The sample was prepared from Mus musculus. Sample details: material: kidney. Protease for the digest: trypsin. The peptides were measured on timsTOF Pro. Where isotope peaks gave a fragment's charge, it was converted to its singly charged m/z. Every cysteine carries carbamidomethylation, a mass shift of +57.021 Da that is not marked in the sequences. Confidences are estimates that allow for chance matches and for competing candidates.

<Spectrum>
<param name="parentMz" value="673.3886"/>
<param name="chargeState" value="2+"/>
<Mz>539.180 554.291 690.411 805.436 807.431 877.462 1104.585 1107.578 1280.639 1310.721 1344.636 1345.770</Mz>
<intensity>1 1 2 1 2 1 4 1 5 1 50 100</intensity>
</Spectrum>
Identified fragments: 690.41 y5, 805.44 y6, 1104.59 y9, 1345.77 prec
Candidates: {"KLDLADTK[hydroxyisobutyryl]SIR": "about even"}